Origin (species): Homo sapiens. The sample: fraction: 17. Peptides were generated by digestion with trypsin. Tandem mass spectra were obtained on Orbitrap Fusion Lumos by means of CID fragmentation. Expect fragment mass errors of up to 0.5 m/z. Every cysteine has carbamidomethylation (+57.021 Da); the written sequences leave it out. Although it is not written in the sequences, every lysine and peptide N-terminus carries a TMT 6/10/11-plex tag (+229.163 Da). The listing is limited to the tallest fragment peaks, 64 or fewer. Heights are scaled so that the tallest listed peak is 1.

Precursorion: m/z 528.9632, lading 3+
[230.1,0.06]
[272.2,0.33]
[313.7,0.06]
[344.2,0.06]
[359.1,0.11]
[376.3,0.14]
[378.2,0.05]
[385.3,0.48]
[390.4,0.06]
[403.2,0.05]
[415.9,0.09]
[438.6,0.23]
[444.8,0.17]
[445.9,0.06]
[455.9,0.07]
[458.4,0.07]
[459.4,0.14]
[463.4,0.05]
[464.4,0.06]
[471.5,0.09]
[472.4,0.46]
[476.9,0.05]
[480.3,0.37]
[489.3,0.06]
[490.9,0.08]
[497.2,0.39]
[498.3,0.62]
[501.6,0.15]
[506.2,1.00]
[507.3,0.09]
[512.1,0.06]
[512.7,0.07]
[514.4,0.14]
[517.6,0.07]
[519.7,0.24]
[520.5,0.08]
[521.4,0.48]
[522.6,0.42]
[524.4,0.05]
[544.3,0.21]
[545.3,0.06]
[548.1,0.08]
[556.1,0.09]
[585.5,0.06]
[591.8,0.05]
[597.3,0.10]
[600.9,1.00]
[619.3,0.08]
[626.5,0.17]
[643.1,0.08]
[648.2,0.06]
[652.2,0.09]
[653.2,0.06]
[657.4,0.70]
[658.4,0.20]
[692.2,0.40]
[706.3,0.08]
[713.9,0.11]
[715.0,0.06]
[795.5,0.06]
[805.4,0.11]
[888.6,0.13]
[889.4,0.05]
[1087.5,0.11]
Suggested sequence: TVDIDDAQILPR (very strong, 99%)
Modified residues: only the fixed ones; Matched intensity: 40%; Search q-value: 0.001; Protein: Ral GTPase-activating protein subunit alpha-1 (RALGAPA1, Q6GYQ0); Protein's organism: Homo sapiens; Precursor neutral mass: 1583.868 Da; Order taken from the database: T1-I4, P11-R12
Peak assignments: 600.9 is b(9)++, 657.4 is b(10)++, 498.3 is y(4), 385.3 is y(3), 480.3 is b(7)++, 272.2 is y(2), 544.3 is b(8)++, 626.5 is y(5), 444.8 is b(6)++, 888.6 is b(6), 1087.5 is b(8), 471.5 is b(7)-H2O++, 313.7 is y(5)++, 795.5 is y(7)-NH3, 464.4 is y(8)++, 591.8 is b(9)-H2O++